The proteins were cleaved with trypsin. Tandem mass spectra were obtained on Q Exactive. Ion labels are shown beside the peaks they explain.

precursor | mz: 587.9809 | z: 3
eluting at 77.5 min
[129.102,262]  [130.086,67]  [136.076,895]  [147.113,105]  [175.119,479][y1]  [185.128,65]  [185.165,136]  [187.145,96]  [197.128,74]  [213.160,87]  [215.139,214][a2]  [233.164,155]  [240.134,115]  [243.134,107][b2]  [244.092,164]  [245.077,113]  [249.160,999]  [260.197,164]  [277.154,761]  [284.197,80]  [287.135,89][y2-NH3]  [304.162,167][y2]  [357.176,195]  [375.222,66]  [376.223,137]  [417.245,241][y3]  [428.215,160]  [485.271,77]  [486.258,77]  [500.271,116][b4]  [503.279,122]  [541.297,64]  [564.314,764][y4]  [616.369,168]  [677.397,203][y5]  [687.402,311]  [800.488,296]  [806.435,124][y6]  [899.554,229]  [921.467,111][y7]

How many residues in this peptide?
The peptide has 14 residues.

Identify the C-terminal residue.
Arginine, symbol R.

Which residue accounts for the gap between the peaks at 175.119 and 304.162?
It works out to 129.043, which fits glutamate (E) (residue mass 129.043).

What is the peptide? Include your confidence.
1) IEKELEVDEIFIER | 99%
Another precursor seems to contribute: IYVIAIQDIK (2+, m/z 588.36): 147.113: y1 | 260.197: y2 | 277.154: b2 | 375.222: y3 | 376.223: b3 | 503.279: y4 | 616.369: y5 | 687.402: y6 | 800.488: y7 | 899.554: y8